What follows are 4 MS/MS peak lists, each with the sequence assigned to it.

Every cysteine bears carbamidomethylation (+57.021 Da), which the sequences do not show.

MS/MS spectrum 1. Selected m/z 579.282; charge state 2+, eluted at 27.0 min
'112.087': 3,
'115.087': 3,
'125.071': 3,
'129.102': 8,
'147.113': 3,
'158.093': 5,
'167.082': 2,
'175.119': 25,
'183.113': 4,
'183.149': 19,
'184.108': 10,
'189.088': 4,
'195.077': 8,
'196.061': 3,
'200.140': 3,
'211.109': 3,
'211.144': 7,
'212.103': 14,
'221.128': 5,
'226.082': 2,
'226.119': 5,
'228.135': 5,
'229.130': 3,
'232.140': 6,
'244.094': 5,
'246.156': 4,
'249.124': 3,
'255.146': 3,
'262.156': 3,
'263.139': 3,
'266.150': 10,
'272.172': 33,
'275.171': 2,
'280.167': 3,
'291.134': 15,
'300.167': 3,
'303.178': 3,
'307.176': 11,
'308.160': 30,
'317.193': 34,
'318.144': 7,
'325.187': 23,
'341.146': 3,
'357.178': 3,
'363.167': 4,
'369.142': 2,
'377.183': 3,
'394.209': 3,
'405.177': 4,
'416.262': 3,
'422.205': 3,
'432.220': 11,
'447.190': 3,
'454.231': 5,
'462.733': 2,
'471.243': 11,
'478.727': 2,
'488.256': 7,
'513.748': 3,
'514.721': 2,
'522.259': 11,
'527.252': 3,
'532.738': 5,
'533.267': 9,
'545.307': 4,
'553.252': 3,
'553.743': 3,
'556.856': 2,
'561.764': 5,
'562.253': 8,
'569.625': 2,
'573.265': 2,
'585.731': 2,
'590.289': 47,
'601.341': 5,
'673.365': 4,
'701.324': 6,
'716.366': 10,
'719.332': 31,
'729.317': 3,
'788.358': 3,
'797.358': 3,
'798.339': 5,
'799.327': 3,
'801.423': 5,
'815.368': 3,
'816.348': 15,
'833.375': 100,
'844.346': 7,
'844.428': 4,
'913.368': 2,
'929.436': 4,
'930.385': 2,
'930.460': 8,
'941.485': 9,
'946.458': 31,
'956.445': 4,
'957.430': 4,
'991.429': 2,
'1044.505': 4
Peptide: NPLNEGTDAAR
Reliability: high
Close rivals: none
Chemical formula: C46H76N16O19 | Cleavages seen: 10 of 10 | Taxon: Homo sapiens
Matched peaks:
imm. R-NH3 112.087
y1-NH3 158.093
y1 175.119
internal PL-CO 183.149
a2 184.108
b2-NH3 195.077
internal LN-CO 200.140
internal PL 211.144
b2 212.103
internal NE-H2O 226.082
internal LN 228.135
y2-NH3 229.130
internal NE 244.094
y2 246.156
y3-NH3 300.167
b3-H2O 307.176
b3-NH3 308.160
y3 317.193
b3 325.187
internal LNE 357.178
b4-NH3 422.205
y4 432.220
internal PLNE 454.231
y10-NH3++ 513.748
y10++ 522.259
y5 533.267
y6-NH3 573.265
y6 590.289
y7-H2O 701.324
y7 719.332
y8-H2O 815.368
y8-NH3 816.348
y8 833.375
y9-NH3 929.436
y9 946.458

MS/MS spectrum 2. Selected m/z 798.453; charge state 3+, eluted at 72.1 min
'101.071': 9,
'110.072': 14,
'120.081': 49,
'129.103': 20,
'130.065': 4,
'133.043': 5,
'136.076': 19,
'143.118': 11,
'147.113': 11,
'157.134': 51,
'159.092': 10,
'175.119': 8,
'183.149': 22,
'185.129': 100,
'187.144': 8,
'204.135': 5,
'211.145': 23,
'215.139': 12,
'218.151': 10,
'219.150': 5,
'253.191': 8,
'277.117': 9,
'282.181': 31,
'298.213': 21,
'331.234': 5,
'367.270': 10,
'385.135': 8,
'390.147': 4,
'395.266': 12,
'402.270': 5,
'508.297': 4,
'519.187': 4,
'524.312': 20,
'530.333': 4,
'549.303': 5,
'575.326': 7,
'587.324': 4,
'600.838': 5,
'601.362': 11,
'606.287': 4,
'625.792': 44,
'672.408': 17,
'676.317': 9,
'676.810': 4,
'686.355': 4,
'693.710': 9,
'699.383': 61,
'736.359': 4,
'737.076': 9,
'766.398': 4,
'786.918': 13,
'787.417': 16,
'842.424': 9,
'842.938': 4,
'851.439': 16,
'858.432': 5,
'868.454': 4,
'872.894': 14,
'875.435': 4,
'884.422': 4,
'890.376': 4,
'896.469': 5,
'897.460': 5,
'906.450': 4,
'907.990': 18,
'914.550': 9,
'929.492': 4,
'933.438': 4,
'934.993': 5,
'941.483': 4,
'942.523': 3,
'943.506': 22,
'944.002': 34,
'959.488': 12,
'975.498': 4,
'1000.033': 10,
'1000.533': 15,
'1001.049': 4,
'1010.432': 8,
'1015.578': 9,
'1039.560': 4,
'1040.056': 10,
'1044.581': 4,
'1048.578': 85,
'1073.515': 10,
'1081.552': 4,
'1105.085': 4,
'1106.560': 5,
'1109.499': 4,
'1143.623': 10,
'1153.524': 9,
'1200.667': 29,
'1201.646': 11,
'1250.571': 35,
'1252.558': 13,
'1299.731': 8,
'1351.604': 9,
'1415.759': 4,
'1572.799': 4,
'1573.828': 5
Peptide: ALIPLALEGTDVGQTKAAQ(+0.98)ALAKL
Reliability: fairly high
Close rivals: none
Chemical formula: C107H185N27O34 | Cleavages seen: 11 of 23 | Taxon: Homo sapiens
Matched peaks:
imm. Q 101.071
a2 157.134
b2 185.129
internal PLA 282.181
b3 298.213
y3 331.234
a4 367.270
b4 395.266
y12++ 600.838
y14-NH3++ 699.383
y16++ 786.918
y16++ isotope 787.417
y17-NH3++ 842.938
y17++ 851.439
y18++ 907.990
y9 914.550
y19-NH3++ 934.993
y19++ 943.506
y19++ isotope 944.002
y20++ 1000.033
y20++ isotope 1000.533
y21-H2O++ 1039.560
y21-NH3++ 1040.056
y21++ 1048.578
y12 1200.667
y13 1299.731

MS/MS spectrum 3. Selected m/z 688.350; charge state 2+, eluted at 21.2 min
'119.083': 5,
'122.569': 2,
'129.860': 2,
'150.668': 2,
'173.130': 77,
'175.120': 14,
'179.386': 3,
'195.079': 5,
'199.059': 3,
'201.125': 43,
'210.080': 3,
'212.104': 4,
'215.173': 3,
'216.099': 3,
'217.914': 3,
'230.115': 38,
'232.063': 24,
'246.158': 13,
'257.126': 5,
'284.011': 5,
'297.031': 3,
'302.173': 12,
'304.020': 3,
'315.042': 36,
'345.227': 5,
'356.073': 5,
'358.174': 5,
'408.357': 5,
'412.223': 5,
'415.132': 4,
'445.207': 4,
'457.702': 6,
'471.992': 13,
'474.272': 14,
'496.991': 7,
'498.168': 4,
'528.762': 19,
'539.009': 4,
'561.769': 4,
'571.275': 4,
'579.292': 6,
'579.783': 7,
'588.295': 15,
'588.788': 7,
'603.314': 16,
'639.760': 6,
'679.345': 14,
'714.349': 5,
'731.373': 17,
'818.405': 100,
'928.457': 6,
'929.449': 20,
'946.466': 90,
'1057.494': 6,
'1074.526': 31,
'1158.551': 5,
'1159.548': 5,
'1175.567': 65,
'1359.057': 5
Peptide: TVTQQSQEEVAR
Reliability: high
Close rivals: none
Chemical formula: C55H94N18O23 | Cleavages seen: 10 of 11 | Taxon: Homo sapiens
Matched peaks:
a2 173.130
y1 175.120
b2 201.125
internal TQ-H2O 212.104
internal QS 216.099
internal TQ 230.115
y2 246.158
internal QQ 257.126
b3 302.173
y3 345.227
internal TQQ 358.174
b4-H2O 412.223
internal TQQS 445.207
y4 474.272
y9-H2O++ 528.762
y10-NH3++ 579.783
y10++ 588.295
y5 603.314
precursor-H2O++ 679.345
y6-NH3 714.349
y6 731.373
y7 818.405
y8-H2O 928.457
y8 946.466
y9-NH3 1057.494
y9 1074.526
y10-NH3 1158.551
y10-NH3 isotope 1159.548
y10 1175.567

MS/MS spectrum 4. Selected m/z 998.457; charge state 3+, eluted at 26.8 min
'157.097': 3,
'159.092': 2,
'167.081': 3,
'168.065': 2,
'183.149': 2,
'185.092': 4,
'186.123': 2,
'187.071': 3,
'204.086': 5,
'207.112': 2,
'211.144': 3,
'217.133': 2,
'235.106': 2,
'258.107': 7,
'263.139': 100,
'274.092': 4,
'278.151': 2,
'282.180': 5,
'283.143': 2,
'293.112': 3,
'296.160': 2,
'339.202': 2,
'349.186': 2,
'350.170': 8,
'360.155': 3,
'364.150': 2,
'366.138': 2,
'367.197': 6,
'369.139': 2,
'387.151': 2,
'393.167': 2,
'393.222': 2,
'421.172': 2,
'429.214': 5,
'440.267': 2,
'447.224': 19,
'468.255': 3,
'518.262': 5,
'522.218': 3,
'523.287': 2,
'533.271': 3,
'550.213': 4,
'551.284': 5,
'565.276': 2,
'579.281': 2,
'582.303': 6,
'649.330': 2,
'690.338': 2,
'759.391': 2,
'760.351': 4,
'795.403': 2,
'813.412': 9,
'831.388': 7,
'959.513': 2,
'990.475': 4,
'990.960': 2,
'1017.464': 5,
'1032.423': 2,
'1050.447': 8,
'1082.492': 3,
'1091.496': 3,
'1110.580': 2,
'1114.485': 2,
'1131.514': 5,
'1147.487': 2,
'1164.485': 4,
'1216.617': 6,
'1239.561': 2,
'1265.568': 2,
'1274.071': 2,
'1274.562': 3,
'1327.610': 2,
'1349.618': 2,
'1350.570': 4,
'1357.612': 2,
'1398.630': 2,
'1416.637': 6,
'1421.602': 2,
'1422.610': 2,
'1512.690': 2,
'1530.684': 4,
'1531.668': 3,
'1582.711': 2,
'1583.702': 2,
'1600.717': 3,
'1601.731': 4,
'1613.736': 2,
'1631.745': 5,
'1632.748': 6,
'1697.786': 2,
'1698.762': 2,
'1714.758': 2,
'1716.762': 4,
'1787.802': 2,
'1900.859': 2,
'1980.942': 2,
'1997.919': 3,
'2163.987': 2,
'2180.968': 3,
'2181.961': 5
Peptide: GEAYEPLAWNPEESTGGPHSAPPTAPSPF
Reliability: high
Close rivals: none
Chemical formula: C135H189N33O45 | Cleavages seen: 14 of 28 | Taxon: Homo sapiens
Matched peaks:
internal PS-CO 157.097
imm. W 159.092
internal PS-H2O 167.081
internal PL-CO 183.149
internal PS 185.092
b2 187.071
internal AY-CO 207.112
internal PL 211.144
internal AY 235.106
b3 258.107
y2 263.139
internal PPT-H2O 278.151
internal PLA 282.180
internal YE 293.112
internal PPT 296.160
y3 350.170
internal EAY 364.150
internal APPT 367.197
b4 421.172
y4-H2O 429.214
y4 447.224
y5 518.262
a5 522.218
b5 550.213
internal PPTAPS 551.284
internal PLAWN 582.303
b7 760.351
y8-H2O 795.403
y8 813.412
b8 831.388
b9 1017.464
b10-NH3 1114.485
b10 1131.514
b25-NH3++ 1265.568
b25++ 1274.071
b25++ isotope 1274.562
b12 1357.612
b21 2180.968
b21 isotope 2181.961

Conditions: The sample was taken from Homo sapiens. These are HCD spectra.